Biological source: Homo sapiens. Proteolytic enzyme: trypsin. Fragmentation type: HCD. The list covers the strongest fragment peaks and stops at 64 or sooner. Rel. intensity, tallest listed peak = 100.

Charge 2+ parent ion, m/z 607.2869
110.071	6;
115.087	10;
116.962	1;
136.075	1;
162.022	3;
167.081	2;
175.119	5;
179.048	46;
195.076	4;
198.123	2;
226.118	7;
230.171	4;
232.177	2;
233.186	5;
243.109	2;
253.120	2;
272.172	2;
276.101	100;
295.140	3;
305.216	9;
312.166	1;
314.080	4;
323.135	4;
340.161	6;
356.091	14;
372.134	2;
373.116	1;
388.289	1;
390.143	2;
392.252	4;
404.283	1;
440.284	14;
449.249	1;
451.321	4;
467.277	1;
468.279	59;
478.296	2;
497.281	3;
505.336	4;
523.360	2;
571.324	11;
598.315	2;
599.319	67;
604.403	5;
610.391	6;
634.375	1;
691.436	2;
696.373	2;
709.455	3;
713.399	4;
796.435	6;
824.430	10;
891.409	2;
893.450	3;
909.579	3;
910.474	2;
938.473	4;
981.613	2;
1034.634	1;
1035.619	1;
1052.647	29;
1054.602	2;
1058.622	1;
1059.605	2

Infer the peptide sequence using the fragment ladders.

The precursor, m/z 607.2869 with charge state 2+, has neutral mass 1212.559 Da.

y ions, from the C-terminus, starting at water plus a proton (19.018):
y1 179.048: +160.030 = C(+57.02)
y2 276.101: +97.053 = P
y3 390.143: +114.042 = N
Taking the last y ion from MH+ leaves 823.42 = an unresolved gap

With a proton (1.007) as the starting point, the b ladder from the N-terminus reads:
b1 468.279: +467.272 = Y with the terminal +304.21
b2 599.319: +131.040 = M
b3 696.373: +97.054 = P
b4 824.430: +128.057 = Q
b5 938.473: +114.043 = N
Gap between the last b ion and the whole peptide (MH+, less water): 257.08 = perhaps C(+57.02) + P, or E + Q (order unknown)

[TMTpro]-YMPQNPC[Carbamidomethyl] matches; calculated mass 1212.559 Da.

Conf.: 98%
Fragment matches:
m/z 136.08: imm(Y)
m/z 179.05: y1
m/z 198.12: PQ-CO internal
m/z 226.12: PQ internal
m/z 243.11: QN internal
m/z 276.10: y2
m/z 305.22: cleaved tag
m/z 340.16: PQN internal
m/z 372.13: y3-H2O
m/z 373.12: y3-NH3
m/z 390.14: y3
m/z 440.28: a1
m/z 468.28: b1
m/z 571.32: a2
m/z 599.32: b2
m/z 696.37: b3
m/z 796.44: a4
m/z 824.43: b4
m/z 910.47: a5
m/z 938.47: b5